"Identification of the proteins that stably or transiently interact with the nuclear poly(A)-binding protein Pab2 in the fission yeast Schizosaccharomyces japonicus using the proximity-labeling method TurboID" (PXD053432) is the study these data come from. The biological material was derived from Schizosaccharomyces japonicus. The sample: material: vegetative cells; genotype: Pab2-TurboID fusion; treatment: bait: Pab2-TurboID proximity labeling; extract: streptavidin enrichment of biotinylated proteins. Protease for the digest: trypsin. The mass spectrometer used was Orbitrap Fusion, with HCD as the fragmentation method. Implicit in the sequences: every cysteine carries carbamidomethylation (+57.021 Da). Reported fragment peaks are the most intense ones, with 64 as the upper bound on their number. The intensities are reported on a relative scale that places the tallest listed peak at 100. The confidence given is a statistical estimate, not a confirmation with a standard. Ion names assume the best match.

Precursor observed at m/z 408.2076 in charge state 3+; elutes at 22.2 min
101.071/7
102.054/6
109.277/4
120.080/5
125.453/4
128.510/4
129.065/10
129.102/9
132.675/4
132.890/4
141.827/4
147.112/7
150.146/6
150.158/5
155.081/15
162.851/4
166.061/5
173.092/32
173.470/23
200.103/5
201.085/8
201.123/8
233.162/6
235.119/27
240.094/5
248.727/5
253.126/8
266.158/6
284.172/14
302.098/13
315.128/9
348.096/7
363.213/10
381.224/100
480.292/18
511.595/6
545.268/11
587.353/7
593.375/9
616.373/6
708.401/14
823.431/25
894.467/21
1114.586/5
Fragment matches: 101.071 int GA-28 | 102.054 imm(E) | 129.065 int GA | 129.102 y1-18 | 147.112 y1 | 173.092 a2 | 200.103 int GAA | 201.085 b2 | 235.119 int PH | 240.094 b3-18 | 284.172 y2 | 302.098 int ADD | 315.128 int GAAD | 363.213 y3-18 | 381.224 y3 | 480.292 y4 | 593.375 y5 | 708.401 y6 | 823.431 y7 | 894.467 y8
First choice: AEGAADDLVPHK
Confidence: 99%
Close rivals: none in contention
Mods: none; Theoretical neutral mass: 1221.5990 Da; Explained intensity: 68%; Bonds covered: 9 of 11; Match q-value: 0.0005; Taxon: Schizosaccharomyces japonicus